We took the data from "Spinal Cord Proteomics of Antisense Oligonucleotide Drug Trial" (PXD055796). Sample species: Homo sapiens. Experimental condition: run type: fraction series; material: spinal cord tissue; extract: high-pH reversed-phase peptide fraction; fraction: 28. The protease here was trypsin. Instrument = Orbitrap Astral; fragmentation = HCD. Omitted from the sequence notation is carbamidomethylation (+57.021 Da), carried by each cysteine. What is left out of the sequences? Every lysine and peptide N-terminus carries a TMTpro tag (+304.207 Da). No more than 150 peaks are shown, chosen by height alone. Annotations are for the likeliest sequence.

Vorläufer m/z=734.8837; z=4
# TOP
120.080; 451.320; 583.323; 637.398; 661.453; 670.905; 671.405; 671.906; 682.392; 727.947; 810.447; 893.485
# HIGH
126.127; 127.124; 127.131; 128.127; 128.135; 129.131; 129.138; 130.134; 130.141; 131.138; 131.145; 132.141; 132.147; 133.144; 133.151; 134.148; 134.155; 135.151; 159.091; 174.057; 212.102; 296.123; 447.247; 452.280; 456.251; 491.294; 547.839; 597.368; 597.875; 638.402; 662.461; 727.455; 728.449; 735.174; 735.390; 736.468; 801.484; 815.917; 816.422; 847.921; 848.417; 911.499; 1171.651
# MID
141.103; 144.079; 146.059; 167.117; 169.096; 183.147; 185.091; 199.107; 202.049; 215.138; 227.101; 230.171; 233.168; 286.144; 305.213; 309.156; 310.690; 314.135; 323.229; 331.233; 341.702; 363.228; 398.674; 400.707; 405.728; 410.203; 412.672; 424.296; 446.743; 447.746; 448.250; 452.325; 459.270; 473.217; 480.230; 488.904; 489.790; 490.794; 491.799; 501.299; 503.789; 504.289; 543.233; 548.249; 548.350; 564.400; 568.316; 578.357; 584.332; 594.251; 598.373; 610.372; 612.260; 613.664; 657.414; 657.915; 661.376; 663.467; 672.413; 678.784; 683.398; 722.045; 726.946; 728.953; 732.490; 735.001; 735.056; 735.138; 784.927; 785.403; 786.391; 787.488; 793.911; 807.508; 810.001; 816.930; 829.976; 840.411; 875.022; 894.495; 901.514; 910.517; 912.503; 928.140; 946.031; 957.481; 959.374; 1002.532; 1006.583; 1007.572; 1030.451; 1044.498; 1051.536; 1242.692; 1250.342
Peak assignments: 451.320 -> y1+ +K, 637.398 -> y2+ +W, 807.508 -> y4+ +AV, 847.921 -> y12++, 452.280 -> b1+ +F, 583.323 -> b2+ +M, 682.392 -> b3+ +V, 810.447 -> b4+ +Q, 911.499 -> b5+ +T, 1171.651 -> b7+ +IF, 1242.692 -> b8+ +A, 310.690 -> y2-NH3++, 815.917 -> y12-CH4SO++, 893.485 -> b5-H2O+, 309.156 -> int PPN, 410.203 -> int PPNT, 612.260 -> int PPNTSD, 120.080 -> imm. F, 159.091 -> imm. W, 305.213 -> whole tag, 126.127 -> reporter, 127.124 -> reporter, 127.131 -> reporter, 128.127 -> reporter, 128.135 -> reporter, 129.131 -> reporter, 129.138 -> reporter, 130.134 -> reporter, 130.141 -> reporter, 131.138 -> reporter, 131.145 -> reporter, 132.141 -> reporter, 132.147 -> reporter, 133.144 -> reporter, 133.151 -> reporter, 134.148 -> reporter, 134.155 -> reporter, 135.151 -> reporter, 452.325 -> y1+ M+1, 638.402 -> y2+ M+1, 683.398 -> b3+ M+1, 816.422 -> y12-CH4SO++ M+1, 816.930 -> y12-CH4SO++ M+2, 848.417 -> y12++ M+1, 894.495 -> b5-H2O+ M+1, 912.503 -> b5+ M+1
Plausible peptides:
1) FMVQTIFAPPNTSDM[Oxidation]EAVWK 99%
PTMs: oxidation on M15
Formula: C122[13C]14H208N26[15N]4O37S2
Error: -1.8 ppm
Share of listed intensity explained: 47%
Bond coverage: 10 of 19
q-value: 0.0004
From protein: Vesicle-associated membrane protein-associated protein A (VAPA, Q9P0L0)
Residues: 95-114
Taxon: Homo sapiens
Neutral mass: 2935.506 Da